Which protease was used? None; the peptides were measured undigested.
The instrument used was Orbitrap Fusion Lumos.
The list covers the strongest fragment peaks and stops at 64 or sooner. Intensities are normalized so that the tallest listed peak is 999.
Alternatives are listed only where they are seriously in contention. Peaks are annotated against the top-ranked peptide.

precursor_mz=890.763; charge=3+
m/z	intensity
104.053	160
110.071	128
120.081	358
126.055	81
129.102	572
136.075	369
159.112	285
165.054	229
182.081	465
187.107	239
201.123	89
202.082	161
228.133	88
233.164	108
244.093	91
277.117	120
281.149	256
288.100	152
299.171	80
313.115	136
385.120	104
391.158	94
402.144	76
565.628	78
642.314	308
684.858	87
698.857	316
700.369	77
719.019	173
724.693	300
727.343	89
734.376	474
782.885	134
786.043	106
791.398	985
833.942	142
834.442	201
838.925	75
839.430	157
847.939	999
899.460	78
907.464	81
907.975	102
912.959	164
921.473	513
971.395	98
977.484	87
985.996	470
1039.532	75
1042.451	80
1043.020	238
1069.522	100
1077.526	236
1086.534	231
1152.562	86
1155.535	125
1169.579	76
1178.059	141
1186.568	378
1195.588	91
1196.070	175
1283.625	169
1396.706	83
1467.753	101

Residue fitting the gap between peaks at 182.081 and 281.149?
Gap 99.068: valine (V), residue mass 99.068.

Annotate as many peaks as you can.
y1: 182.081
y2: 281.149
b11: 1283.625
b11^2+: 642.314
b12: 1396.706
b12^2+: 698.857
b13: 1467.753
b13^2+: 734.376
b14^2+: 791.398
b15^2+: 847.939
b16^2+: 921.473
b17^2+: 985.996
b18^2+: 1043.020
b19^2+: 1086.534
b14-NH3^2+: 782.885
b15-NH3^2+: 839.430
b16-NH3^2+: 912.959
b17-NH3^2+: 977.484
b19-H2O^2+: 1077.526
b21-H2O^2+: 1186.568
internal SV-CO: 159.112
internal SV: 187.107
internal NS: 202.082
internal NL: 228.133
internal EN: 244.093
internal FE: 277.117
internal LAN: 299.171
Imm-M: 104.053
Imm-F: 120.081
Imm-Y: 136.075

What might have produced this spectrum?
KLAPREQSEEDLANLFENSMSVY (confidence 99%)

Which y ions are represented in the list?
y1 and y2.

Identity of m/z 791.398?
Peak at m/z 791.398, assigned b14^2+: the first 14 residues (KLAPREQSEEDLAN), charge 2+.

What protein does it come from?
Probable hydroxyacid-oxoacid transhydrogenase, mitochondrial (LOC103512568, A0A1S3D6P1), residues 446 to 468.

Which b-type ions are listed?
b11, b12, b13, b14, b15, b16, b17, b18 and b19.